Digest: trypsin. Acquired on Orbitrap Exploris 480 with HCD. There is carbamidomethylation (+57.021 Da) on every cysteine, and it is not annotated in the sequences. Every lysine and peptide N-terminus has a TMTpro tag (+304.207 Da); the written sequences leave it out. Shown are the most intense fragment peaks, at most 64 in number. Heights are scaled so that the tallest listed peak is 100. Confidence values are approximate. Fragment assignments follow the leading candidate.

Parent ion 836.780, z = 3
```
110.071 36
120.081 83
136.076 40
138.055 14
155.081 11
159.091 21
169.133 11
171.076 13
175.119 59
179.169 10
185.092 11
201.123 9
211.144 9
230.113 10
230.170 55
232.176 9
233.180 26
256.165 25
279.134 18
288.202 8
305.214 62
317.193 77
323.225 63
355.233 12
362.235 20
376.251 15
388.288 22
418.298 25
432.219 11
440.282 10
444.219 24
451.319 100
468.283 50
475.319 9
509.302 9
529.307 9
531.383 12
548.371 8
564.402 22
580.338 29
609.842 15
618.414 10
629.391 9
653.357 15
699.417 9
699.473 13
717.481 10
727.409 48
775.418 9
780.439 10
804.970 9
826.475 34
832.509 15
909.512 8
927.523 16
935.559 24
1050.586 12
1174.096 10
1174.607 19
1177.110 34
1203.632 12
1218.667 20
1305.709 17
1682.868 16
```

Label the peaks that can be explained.
y1 +R 175.12; y3 +AA 317.19; y4 +D 432.22; y6 +AK 935.56; y6(2+) 468.28; y7 +D 1050.59; y9 +PA 1218.67; y9(2+) 609.84; y10 +S 1305.71; y10(2+) 653.36; y13 +TFE 1682.87; b1 +G 362.24; b2 +F 509.30; b3 +A 580.34; b4 +F 727.41; b5 +V 826.48; b6 +T 927.52; b8 +FE 1203.63; b6-H2O 909.51; a4 699.42; imm F 120.08; cleaved tag 305.21

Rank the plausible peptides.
{"GFAFVTFESPADAKDAAR": "99%"}

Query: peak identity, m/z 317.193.
m/z 317.193 represents y3, namely the last 3 residues (AAR), charge 1+.

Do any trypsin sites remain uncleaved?
1 missed: after K14.

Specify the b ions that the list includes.
b1, b2, b3, b4, b5, b6 and b8.

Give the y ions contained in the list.
y1, y3, y4, y6, y7, y9, y10 and y13.